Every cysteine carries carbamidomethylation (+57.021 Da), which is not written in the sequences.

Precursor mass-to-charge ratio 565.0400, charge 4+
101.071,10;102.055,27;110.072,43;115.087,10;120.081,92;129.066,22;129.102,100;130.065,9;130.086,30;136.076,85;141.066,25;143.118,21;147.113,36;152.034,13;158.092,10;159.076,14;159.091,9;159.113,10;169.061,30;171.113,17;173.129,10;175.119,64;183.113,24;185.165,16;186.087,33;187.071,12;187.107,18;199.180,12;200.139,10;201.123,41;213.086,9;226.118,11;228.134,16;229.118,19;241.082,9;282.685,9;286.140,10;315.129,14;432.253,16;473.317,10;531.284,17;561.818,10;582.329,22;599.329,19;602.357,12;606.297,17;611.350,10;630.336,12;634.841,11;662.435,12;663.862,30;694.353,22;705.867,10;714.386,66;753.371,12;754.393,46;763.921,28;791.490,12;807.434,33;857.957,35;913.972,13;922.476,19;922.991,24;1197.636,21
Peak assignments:
- y1 +R, 175.119
- y4 +VAK, 473.317
- y5 +E, 602.357
- y9++, 582.329
- y10++ +Y, 663.862
- y11++ +T, 714.386
- y12++ +V, 763.921
- y13++ +S, 807.434
- y14++ +T, 857.957
- y15++ +E, 922.476
- b2 +GQ, 186.087
- b3 +E, 315.129
- y11-NH3++, 705.867
- y15-NH3++, 913.972
- b2-NH3, 169.061
- a2, 158.092
- Imm-Q, 101.071
- Imm-E, 102.055
- Imm-Y, 136.076
Match: GQEVETSVTYYRLEEVAKR - near certain
Modifications: none; Elemental formula: C98H157N27O34; Error: -3.4 ppm; Source protein: Cytochrome b5 type B (CYB5B, O43169); Species: Homo sapiens; Precursor neutral mass: 2256.131 Da

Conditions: The sample is from Homo sapiens. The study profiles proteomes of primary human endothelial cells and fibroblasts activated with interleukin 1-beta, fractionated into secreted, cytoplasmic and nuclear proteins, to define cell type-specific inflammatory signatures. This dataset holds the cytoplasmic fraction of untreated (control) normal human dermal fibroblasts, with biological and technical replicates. Recorded for this sample: material: primary fibroblasts; treatment: untreated control; extract: cytoplasmic fraction; method: LC-MS/MS data-dependent, Q Exactive, label-free. Digestion was done with trypsin. MS/MS fragmentation: HCD.